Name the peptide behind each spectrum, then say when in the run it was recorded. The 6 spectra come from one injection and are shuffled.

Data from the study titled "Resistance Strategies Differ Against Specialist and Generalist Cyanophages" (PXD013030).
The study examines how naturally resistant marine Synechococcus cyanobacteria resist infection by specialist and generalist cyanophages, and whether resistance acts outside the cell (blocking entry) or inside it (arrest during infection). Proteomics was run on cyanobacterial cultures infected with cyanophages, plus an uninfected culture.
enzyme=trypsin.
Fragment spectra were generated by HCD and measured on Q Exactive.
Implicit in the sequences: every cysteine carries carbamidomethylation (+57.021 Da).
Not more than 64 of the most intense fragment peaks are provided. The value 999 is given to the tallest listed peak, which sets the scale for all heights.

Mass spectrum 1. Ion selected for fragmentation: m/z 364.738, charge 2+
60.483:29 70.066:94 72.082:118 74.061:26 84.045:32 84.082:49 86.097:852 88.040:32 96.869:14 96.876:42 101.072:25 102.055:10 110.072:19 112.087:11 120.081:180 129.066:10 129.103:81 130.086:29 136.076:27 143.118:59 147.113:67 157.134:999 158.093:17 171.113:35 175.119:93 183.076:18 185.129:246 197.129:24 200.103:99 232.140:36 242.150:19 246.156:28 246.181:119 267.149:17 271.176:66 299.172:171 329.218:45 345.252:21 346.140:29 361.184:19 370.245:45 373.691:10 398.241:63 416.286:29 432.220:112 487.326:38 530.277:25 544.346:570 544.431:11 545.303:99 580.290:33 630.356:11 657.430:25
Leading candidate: ALGAAVVK 99%
Fragment ions: 72.082 is V immonium | 84.082 is K-NH3 immonium | 86.097 is L/I immonium | 101.072 is int(GA-CO) | 129.066 is int(GA) | 129.103 is y1-H2O | 130.086 is y1-NH3 | 143.118 is int(LG-CO) | 147.113 is y1 | 157.134 is a2 | 171.113 is int(LG) | 185.129 is b2 | 200.103 is int(GAA) | 242.150 is b3 | 246.181 is y2 | 299.172 is int(GAAV) | 329.218 is y7++ | 345.252 is y3 | 416.286 is y4 | 487.326 is y5 | 544.346 is y6 | 657.430 is y7
Eluted at 66.7 min

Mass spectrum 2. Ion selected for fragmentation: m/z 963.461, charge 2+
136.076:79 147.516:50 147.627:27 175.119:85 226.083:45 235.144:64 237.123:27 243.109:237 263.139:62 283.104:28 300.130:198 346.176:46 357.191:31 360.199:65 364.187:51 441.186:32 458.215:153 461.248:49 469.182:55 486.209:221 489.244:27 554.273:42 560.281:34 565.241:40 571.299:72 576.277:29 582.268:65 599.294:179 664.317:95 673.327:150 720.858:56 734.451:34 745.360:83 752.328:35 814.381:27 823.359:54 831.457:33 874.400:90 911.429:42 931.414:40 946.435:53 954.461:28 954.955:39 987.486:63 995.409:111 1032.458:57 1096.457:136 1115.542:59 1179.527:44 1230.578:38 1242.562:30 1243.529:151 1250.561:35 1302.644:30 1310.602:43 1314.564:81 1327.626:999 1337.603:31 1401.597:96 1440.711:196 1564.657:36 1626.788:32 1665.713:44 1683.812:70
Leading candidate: NQGWLPDQLEANAEGQR 99%
Fragment ions: 175.119 is y1 | 226.083 is b2-NH3 | 243.109 is b2 | 283.104 is b3-NH3 | 300.130 is b3 | 357.191 is int(GWL) | 360.199 is y3 | 458.215 is a4 | 469.182 is b4-NH3 | 486.209 is b4 | 489.244 is y4 | 560.281 is y5 | 571.299 is a5 | 582.268 is b5-NH3 | 599.294 is b5 | 664.317 is y12++ | 720.858 is y13++ | 745.360 is y7 | 874.400 is y8 | 954.461 is parent-H2O++ | 954.955 is parent-NH3++ | 987.486 is y9 | 1115.542 is y10 | 1230.578 is y11 | 1310.602 is y12-NH3 | 1327.626 is y12 | 1440.711 is y13 | 1626.788 is y14 | 1683.812 is y15
Apparently also in the isolation window: YVTYSAFTGDASVM[+15.9949]EDR, 2+, precursor 964.42. Ions: 263.139 is b2 | 364.187 is b3 | 752.328 is y6 | 823.359 is y7 | 995.409 is y9 | 1096.457 is y10 | 1243.529 is y11 | 1314.564 is y12 | 1401.597 is y13 | 1564.657 is y14 | 1665.713 is y15
Eluted at 157.9 min

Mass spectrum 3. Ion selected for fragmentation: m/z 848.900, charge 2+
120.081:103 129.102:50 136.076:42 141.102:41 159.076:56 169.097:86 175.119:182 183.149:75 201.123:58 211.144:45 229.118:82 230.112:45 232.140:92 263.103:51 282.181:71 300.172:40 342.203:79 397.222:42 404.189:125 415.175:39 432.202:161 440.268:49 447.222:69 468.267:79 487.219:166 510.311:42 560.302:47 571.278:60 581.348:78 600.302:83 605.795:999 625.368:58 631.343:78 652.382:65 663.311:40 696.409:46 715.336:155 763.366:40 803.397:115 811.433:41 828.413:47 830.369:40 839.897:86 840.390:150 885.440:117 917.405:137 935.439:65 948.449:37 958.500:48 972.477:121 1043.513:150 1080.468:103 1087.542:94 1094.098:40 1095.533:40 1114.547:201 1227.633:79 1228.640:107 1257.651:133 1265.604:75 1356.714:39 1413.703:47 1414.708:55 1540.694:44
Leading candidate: [-17.0265]-QIFDLYSCVRPCR 99%
Fragment ions: 120.081 is F immonium | 136.076 is Y immonium | 175.119 is y1 | 201.123 is int(DL-CO) | 229.118 is int(DL) | 263.103 is int(FD) | 415.175 is y3-NH3 | 432.202 is y3 | 487.219 is b4 | 571.278 is y4-NH3 | 600.302 is b5 | 605.795 is y9++ | 663.311 is y10++ | 763.366 is b6 | 830.369 is y6-NH3 | 839.897 is parent-H2O++ | 840.390 is parent-NH3++ | 917.405 is y7-NH3 | 1080.468 is y8-NH3 | 1265.604 is b10
Eluted at 188.7 min

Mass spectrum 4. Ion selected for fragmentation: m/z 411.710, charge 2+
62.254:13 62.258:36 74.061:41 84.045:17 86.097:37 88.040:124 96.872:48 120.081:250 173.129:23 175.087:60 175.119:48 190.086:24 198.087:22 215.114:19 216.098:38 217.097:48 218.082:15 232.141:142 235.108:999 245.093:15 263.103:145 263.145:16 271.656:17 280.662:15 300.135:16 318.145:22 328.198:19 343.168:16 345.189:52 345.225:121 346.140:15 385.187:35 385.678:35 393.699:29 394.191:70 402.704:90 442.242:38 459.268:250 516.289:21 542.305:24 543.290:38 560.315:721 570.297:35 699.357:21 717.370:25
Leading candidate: DFTNLGR 99%
Fragment ions: 74.061 is T immonium | 86.097 is L/I immonium | 88.040 is a1 | 120.081 is F immonium | 175.119 is y1 | 198.087 is int(TN-H2O) | 215.114 is y2-NH3 | 216.098 is int(TN) | 232.141 is y2 | 235.108 is a2 | 245.093 is b2-H2O | 263.103 is b2 | 271.656 is y5-H2O++ | 280.662 is y5++ | 328.198 is y3-NH3 | 345.189 is y6-H2O++ | 345.225 is y3 | 346.140 is b3-H2O | 402.704 is parent-H2O++ | 442.242 is y4-NH3 | 459.268 is y4 | 542.305 is y5-H2O | 543.290 is y5-NH3 | 560.315 is y5
Eluted at 98.7 min

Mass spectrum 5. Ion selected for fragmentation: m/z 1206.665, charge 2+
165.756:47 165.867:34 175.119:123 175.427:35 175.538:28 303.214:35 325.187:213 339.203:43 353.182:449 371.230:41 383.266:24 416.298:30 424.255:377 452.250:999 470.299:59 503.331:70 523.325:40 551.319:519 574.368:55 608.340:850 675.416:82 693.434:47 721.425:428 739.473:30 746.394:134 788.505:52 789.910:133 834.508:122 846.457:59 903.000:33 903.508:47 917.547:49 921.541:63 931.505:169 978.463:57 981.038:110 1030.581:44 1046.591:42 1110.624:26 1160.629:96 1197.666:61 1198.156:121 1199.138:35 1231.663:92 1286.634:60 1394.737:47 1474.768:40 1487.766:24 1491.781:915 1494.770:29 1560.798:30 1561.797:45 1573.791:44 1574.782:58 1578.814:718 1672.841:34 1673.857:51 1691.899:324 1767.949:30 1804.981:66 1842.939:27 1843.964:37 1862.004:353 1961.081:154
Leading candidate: [-17.0265]-QGALVVGLLSPYANEELTASLKR 99%
Fragment ions: 175.119 is y1 | 303.214 is y2 | 325.187 is a4 | 353.182 is b4 | 371.230 is int(GLLS) | 383.266 is int(ALVV) | 416.298 is y3 | 424.255 is a5 | 452.250 is b5 | 503.331 is y4 | 523.325 is a6 | 551.319 is b6 | 574.368 is y5 | 608.340 is b7 | 675.416 is y6 | 693.434 is a8 | 721.425 is b8 | 746.394 is y13++ | 788.505 is y7 | 789.910 is y14++ | 834.508 is b9 | 846.457 is y15++ | 903.000 is y16++ | 903.508 is y16++ iso1 | 917.547 is y8 | 921.541 is b10 | 931.505 is y17++ | 981.038 is y18++ | 1030.581 is y19++ | 1046.591 is y9 | 1160.629 is y10 | 1197.666 is parent-H2O++ | 1198.156 is parent-NH3++ | 1231.663 is y11 | 1394.737 is y12 | 1474.768 is y13-NH3 | 1491.781 is y13 | 1560.798 is y14-H2O | 1561.797 is y14-NH3 | 1578.814 is y14 | 1691.899 is y15 | 1804.981 is y16 | 1862.004 is y17 | 1961.081 is y18
Eluted at 227.6 min

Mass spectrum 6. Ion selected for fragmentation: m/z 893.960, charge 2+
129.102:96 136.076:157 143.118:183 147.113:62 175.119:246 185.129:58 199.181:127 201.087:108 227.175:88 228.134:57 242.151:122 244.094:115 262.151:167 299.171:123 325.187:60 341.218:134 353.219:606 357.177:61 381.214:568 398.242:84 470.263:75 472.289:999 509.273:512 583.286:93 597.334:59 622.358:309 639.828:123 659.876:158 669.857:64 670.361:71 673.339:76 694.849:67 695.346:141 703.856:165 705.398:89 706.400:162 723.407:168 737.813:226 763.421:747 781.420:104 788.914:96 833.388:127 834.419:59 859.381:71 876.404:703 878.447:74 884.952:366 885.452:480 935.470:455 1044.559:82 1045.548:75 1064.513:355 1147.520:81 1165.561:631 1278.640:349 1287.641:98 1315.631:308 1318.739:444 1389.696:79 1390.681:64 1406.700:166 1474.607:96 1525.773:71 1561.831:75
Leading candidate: [-17.0265]-QVGIQLTEGDGPHPLSR 99%
Fragment ions: 175.119 is y1 | 242.151 is int(IQ) | 262.151 is y2 | 299.171 is int(GIQ) | 353.219 is a4 | 381.214 is b4 | 398.242 is int(VGIQ) | 472.289 is y4 | 509.273 is b5 | 583.286 is y11++ | 622.358 is b6 | 639.828 is y12++ | 694.849 is y13-H2O++ | 695.346 is y13-NH3++ | 703.856 is y13++ | 705.398 is b7-H2O | 706.400 is y6 | 723.407 is b7 | 763.421 is y7 | 788.914 is y15++ | 878.447 is y8 | 884.952 is parent-H2O++ | 885.452 is parent-NH3++ | 935.470 is y9 | 1064.513 is y10 | 1165.561 is y11 | 1278.640 is y12 | 1287.641 is a13 | 1315.631 is b13 | 1406.700 is y13 | 1525.773 is b15
Eluted at 151.4 min